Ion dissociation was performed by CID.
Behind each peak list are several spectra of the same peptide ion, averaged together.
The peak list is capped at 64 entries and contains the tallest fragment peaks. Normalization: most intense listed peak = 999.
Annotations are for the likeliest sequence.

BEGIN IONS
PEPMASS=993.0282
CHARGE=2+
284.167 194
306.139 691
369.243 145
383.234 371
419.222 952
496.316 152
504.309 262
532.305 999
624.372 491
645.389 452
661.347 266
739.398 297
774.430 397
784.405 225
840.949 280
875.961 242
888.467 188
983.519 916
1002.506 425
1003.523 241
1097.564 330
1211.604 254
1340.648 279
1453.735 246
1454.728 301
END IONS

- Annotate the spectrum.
  * 284.167 = y2
* 383.234 = y3
* 496.316 = y4
* 624.372 = y5
* 739.398 = y6
* 983.519 = y8
* 1097.564 = y9
* 1211.604 = y10
* 1340.648 = y11
* 1453.735 = y12
* 875.961 = y15^2
* 306.139 = b3
* 419.222 = b4
* 532.305 = b5
* 645.389 = b6
* 774.430 = b7
* 888.467 = b8
* 1002.506 = b9
* 504.309 = a5
* 1003.523 = b9 M+1
* 1454.728 = y12 M+1

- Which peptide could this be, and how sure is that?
  - AYALILENNPFDQIVHK	near certain

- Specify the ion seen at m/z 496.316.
  m/z: 496.316 | Ion: y4 | Description: the last 4 residues (IVHK), charge 1+